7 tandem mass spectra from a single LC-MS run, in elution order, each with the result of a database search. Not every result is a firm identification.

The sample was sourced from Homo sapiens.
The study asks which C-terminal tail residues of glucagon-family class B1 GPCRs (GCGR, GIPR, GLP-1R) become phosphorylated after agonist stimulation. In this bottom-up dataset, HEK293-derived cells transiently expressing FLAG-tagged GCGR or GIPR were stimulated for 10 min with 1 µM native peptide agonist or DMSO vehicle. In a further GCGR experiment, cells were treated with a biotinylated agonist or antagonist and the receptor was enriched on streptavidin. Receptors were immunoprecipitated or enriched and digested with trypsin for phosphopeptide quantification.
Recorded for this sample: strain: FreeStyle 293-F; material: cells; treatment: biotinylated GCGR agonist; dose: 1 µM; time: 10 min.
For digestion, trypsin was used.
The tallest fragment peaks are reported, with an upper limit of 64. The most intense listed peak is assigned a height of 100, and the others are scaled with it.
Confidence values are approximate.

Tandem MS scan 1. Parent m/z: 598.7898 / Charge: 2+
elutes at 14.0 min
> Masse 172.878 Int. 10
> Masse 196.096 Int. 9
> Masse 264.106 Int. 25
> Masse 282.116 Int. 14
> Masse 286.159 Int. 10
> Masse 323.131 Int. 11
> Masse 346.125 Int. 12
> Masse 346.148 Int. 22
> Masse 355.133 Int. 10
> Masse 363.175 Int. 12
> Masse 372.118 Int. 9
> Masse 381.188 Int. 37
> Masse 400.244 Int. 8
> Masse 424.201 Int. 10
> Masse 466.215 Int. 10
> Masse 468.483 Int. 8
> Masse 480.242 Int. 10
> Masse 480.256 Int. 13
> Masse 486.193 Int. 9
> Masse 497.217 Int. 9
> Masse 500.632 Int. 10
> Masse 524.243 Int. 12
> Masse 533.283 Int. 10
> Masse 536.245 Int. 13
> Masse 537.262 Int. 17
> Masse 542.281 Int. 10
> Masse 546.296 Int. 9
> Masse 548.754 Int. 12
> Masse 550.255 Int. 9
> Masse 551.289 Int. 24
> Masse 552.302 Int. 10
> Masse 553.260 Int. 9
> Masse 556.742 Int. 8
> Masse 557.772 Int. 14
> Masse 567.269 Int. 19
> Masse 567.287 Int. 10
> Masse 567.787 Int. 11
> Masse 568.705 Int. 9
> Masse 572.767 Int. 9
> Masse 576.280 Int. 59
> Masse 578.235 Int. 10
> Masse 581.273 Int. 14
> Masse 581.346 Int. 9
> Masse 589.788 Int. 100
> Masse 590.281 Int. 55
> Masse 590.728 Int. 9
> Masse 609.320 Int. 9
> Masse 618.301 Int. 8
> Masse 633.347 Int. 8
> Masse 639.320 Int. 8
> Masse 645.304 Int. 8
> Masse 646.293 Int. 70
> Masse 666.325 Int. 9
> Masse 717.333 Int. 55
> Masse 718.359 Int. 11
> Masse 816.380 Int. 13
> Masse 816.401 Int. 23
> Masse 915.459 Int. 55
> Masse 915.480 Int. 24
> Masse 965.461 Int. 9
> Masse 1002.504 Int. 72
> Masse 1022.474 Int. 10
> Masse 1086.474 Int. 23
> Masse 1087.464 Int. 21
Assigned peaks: 589.79 precursor-H2O(2+); 1002.50 y12; 646.29 y8; 915.46 y11; 590.28 precursor-NH3(2+); 717.33 y9; 381.19 b3; 264.11 b2-H2O; 551.29 b5; 816.40 y10; 282.12 b2; 480.26 b4; 363.18 b3-H2O; 533.28 b5-H2O; 1022.47 b12; 965.46 b11
Leading candidate: H[+57.0215]SVVAGGGGGEGR
Probability correct: 55%
Alternatives: [+57.0215]-HSVVAGGGGGEGR (30%)
Localization is not certain.

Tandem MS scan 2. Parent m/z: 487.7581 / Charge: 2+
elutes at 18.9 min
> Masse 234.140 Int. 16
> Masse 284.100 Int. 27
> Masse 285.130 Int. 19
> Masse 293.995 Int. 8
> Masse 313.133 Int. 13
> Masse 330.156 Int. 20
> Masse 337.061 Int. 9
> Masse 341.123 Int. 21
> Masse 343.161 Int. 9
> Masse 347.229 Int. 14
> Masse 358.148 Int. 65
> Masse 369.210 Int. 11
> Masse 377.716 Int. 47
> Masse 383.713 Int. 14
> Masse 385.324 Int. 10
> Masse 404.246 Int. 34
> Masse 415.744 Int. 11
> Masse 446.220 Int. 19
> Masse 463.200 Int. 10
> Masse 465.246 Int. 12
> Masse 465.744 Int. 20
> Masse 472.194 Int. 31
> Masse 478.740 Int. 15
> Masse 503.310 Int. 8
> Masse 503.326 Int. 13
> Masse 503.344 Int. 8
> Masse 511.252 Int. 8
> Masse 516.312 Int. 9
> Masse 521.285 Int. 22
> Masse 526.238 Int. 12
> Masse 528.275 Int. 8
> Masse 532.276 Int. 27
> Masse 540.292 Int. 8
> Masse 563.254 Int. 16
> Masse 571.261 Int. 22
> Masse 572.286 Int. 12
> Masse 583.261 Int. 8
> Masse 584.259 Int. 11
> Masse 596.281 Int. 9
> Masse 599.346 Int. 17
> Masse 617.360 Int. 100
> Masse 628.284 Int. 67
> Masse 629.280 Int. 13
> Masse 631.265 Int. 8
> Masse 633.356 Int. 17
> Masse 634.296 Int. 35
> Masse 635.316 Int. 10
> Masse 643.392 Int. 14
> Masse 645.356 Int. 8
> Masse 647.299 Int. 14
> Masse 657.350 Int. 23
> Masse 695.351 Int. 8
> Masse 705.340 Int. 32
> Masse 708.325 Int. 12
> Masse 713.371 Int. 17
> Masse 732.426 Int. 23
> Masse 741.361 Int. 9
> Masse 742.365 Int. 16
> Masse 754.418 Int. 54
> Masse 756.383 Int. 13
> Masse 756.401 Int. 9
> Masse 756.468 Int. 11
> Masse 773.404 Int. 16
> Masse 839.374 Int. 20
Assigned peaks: 617.36 y6; 628.28 b5; 358.15 b2; 754.42 y7; 377.72 y7(2+); 404.25 y4; 472.19 b3; 571.26 b4; 330.16 a2; 599.35 y6-H2O; 713.37 a6; 347.23 y3; 503.33 y5; 741.36 b6
Leading candidate: [+57.0215]-YHNVGLSK
Probability correct: 80%

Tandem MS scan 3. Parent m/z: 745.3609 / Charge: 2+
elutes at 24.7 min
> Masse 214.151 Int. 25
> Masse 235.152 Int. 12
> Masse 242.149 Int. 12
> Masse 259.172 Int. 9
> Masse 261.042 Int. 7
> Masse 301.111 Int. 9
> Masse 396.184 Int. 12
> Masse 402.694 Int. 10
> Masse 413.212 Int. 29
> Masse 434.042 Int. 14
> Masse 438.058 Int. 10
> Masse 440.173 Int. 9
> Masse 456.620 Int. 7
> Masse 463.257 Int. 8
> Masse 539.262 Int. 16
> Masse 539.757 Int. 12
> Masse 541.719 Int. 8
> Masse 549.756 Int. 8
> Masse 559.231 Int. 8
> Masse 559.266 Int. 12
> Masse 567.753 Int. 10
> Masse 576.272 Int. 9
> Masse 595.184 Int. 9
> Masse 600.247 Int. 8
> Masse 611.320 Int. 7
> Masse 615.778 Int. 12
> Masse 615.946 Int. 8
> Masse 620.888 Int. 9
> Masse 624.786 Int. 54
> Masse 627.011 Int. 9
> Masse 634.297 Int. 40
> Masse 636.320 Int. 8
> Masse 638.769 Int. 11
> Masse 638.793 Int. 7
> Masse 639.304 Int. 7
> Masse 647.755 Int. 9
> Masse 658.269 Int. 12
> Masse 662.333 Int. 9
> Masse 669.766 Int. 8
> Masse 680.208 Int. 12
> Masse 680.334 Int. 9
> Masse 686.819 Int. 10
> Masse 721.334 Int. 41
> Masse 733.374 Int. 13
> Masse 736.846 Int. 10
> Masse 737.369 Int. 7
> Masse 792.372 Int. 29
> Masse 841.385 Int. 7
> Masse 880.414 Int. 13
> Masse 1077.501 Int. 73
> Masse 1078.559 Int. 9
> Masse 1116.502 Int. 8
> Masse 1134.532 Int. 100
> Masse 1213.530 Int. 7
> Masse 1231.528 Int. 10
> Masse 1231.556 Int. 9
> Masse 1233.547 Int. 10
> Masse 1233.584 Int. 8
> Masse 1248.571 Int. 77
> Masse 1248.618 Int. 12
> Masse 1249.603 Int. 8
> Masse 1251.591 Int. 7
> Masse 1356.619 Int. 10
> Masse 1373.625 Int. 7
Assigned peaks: 1134.53 y12; 1248.57 y13; 1077.50 y11; 624.79 y13(2+); 721.33 y7; 634.30 y6; 792.37 y8; 413.21 b4; 214.15 a2; 539.26 y11(2+); 559.27 y5-H2O; 396.18 b4-NH3; 242.15 b2; 615.78 y13-H2O(2+); 736.85 precursor-NH3(2+); 1231.56 y13-NH3; 680.33 b7-H2O; 1116.50 y12-H2O; 611.32 b6
Leading candidate: [+57.0215]-AINGPTSASGDDISK
Probability correct: 60%

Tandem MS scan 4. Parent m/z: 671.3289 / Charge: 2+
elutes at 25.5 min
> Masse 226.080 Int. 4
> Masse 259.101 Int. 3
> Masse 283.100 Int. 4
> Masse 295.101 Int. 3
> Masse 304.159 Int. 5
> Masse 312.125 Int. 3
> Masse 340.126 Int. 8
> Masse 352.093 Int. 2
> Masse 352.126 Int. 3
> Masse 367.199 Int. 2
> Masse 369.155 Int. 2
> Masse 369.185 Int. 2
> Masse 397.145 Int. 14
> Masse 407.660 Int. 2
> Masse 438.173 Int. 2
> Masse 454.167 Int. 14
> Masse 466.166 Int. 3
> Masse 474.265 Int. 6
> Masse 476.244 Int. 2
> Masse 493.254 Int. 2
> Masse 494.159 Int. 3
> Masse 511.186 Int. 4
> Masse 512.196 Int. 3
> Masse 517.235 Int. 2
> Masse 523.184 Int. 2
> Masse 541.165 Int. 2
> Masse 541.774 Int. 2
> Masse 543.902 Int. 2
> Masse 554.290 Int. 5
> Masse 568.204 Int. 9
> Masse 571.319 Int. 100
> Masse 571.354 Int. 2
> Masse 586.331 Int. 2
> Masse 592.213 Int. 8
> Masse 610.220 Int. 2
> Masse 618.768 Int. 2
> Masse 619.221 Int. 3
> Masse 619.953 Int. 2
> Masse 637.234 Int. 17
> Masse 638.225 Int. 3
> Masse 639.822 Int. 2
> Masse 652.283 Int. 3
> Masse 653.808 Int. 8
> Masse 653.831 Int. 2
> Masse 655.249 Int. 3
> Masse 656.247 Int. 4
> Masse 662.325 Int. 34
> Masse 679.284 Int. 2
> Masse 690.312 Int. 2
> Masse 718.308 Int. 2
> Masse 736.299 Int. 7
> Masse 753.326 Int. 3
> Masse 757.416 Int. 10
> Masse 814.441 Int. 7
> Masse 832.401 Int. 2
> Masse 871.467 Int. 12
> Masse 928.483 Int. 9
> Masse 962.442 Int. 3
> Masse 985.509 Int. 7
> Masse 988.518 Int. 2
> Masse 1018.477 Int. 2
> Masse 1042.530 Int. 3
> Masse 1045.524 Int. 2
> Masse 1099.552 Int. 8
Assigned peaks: -
Leading candidate: unknown

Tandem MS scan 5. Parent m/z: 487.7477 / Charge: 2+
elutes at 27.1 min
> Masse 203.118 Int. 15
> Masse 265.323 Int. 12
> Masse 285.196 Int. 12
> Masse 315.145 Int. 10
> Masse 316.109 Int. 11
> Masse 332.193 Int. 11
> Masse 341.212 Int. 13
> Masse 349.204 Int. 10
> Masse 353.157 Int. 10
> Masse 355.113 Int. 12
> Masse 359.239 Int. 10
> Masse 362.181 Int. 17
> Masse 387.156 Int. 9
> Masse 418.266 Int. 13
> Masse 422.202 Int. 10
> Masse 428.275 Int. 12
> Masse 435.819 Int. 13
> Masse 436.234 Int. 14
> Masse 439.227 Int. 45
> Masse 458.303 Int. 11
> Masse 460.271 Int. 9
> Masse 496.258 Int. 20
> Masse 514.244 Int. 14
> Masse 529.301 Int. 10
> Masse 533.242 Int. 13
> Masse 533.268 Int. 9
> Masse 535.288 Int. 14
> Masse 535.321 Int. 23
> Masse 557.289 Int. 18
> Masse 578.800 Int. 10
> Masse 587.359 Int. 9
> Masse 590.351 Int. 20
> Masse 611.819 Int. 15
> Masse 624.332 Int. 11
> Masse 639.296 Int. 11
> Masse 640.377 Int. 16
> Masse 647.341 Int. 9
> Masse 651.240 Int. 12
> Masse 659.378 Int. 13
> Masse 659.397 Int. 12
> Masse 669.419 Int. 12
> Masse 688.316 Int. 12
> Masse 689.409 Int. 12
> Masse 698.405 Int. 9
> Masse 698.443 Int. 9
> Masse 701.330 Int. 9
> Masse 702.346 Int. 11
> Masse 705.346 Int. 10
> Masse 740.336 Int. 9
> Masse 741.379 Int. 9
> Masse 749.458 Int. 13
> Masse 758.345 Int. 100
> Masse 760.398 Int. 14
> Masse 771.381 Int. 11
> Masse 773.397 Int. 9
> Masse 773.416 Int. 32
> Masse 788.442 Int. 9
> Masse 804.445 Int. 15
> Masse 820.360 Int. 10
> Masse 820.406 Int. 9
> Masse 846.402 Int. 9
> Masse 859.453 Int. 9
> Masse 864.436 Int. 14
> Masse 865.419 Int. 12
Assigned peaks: 760.40 y7; 359.24 y3; 387.16 b3; 859.45 y8
Leading candidate: DVD[+57.0215]GATLAR
Probability correct: 35%

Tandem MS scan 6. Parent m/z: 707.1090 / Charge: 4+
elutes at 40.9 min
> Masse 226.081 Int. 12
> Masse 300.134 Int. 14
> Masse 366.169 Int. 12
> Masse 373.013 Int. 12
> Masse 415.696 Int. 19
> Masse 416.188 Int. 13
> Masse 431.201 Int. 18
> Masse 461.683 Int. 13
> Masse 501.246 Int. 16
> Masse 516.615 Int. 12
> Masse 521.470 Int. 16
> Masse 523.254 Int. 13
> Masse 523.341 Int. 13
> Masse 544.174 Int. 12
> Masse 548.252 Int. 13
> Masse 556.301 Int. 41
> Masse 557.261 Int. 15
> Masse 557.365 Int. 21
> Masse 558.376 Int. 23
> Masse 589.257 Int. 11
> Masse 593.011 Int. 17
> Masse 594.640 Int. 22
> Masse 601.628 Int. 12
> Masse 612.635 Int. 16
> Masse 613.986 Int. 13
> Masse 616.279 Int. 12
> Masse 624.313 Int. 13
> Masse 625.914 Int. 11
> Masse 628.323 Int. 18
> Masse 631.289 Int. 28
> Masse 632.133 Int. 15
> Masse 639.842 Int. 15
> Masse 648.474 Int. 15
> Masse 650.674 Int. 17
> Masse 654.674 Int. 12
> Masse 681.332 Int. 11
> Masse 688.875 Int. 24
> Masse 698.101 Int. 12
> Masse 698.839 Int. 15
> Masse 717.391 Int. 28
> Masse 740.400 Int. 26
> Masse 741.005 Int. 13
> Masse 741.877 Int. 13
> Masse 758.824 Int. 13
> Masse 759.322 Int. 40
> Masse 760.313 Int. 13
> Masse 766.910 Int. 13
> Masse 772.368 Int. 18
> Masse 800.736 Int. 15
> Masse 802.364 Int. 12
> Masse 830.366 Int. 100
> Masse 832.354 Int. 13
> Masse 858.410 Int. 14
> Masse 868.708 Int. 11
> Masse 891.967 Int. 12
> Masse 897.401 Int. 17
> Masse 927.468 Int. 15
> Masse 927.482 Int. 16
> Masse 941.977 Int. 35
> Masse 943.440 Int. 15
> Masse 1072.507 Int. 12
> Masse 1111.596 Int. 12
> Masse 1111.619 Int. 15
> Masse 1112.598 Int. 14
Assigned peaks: -
Leading candidate: no confident match

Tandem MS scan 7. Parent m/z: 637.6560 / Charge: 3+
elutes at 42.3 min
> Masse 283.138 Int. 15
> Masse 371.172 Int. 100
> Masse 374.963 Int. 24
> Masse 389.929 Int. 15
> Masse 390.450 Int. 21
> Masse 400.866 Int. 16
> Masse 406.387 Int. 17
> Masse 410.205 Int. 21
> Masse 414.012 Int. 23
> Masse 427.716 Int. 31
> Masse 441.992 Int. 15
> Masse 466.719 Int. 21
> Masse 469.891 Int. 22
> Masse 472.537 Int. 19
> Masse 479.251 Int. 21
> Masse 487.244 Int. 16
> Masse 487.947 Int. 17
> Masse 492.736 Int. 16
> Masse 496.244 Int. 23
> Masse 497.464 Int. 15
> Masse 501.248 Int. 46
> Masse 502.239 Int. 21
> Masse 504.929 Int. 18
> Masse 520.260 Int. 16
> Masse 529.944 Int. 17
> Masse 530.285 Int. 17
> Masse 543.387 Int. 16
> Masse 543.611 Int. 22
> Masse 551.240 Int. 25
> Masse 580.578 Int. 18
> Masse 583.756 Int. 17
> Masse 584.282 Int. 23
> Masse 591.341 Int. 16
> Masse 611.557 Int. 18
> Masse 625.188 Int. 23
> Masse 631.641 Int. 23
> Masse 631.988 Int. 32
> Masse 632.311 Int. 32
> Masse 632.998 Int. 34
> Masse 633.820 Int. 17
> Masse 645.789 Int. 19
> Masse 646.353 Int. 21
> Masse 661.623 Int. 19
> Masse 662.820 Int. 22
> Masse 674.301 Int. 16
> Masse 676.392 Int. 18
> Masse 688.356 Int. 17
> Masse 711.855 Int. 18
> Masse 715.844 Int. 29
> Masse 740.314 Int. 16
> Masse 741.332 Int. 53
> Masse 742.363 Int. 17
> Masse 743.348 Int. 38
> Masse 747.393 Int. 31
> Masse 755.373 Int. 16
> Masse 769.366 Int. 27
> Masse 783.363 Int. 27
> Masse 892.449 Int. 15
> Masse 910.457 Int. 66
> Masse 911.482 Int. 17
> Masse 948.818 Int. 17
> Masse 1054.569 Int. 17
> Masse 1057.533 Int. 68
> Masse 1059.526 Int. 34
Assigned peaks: 371.17 b5(2+); 1057.53 y10; 910.46 y9; 741.33 b5; 501.25 b7(2+); 631.99 precursor-NH3(3+); 747.39 y8; 427.72 b6(2+); 769.37 b12(2+); 631.64 precursor-H2O(3+); 646.35 y7; 711.86 y13(2+); 492.74 b7-NH3(2+); 520.26 y10-H2O(2+); 892.45 y9-H2O
Leading candidate: [+57.0215]-QRFDHIFYTGNTAVGK
Probability correct: 25%
Alternatives: QRFDH[+57.0215]IFYTGNTAVGK (10%)
Localization is not certain.